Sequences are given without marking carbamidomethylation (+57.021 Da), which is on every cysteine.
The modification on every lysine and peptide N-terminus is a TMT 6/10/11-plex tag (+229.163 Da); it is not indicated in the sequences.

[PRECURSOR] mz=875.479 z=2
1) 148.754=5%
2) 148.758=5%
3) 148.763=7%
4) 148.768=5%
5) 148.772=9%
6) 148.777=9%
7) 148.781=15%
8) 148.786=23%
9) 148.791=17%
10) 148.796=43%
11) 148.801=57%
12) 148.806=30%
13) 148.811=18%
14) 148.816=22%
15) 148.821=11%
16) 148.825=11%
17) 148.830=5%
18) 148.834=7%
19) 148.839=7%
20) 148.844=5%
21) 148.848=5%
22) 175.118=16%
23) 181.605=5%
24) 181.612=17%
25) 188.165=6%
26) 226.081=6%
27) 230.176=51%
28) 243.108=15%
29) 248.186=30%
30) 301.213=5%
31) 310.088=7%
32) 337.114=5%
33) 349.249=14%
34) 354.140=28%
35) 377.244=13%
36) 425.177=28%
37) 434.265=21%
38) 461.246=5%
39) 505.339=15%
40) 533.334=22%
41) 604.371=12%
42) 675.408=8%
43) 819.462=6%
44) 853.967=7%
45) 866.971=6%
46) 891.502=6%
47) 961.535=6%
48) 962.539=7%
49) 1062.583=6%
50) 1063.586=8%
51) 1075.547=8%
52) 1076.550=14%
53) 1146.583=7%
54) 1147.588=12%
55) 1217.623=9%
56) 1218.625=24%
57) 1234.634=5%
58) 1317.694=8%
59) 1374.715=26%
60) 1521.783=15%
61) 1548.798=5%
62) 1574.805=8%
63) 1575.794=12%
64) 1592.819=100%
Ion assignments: y1 +R at 175.118, y4 +QGT at 461.246, y11 at 1075.547, y12 +A at 1146.583, y13 +A at 1217.623, b1 +F at 377.244, b2 +G at 434.265, b3 +V at 533.334, b4 +A at 604.371, b5 +A at 675.408, b7 +GS at 819.462, b9 +AA at 961.535, b10 +T at 1062.583, a1 at 349.249, a3 at 505.339, precursor-17(2+) at 866.971, b10 iso1 at 1063.586
Putative peptide: FGVAAGSAATLNQGTR
Conf.: 0.99
Molecular formula: C72[13C]4H125N22[15N]O24
Calculated monoisotopic mass: 1748.9372 Da
Bonds covered: 10 of 15
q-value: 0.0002
Order not shown by the fragments: G6-S7, L11-N12, Q13-T15

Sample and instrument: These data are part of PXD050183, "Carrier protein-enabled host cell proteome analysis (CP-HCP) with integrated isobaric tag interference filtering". organism=Escherichia coli. Conditions of this sample: strain: DH5-alpha; material: cell lysate digest; medium: LB broth. Enzyme: trypsin. Note that the data were acquired on Orbitrap Fusion with HCD fragmentation.